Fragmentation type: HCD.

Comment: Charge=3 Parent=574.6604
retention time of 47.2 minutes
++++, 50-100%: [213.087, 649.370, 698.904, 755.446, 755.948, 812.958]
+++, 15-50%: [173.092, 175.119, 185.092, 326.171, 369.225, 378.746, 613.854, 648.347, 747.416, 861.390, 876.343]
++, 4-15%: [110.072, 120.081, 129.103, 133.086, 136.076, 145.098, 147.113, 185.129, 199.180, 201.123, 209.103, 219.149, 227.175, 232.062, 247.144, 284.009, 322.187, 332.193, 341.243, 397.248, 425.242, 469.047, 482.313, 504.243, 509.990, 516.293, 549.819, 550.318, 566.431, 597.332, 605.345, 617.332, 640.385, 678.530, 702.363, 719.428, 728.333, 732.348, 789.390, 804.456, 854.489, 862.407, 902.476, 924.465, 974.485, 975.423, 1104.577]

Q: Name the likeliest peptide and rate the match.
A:
1. PDLVAQNIDVVLNRR (99%)

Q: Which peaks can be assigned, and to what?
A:
175.119  y1
185.092  a2
213.087  b2
326.171  b3
378.746  y6++
425.242  b4
549.819  y9++
550.318  y9++ M+1
605.345  y10-NH3++
613.854  y10++
640.385  y5-NH3
649.370  y11++
698.904  y12++
755.446  y13++
755.948  y13++ M+1
812.958  y14++
854.489  y7-NH3

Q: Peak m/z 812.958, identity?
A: m/z 812.958 is y14++: the last 14 residues (DLVAQNIDVVLNRR), charge 2+.

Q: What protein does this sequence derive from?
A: Nuclear RNA export factor 1 (NXF1, Q9UBU9), residues 236 to 250.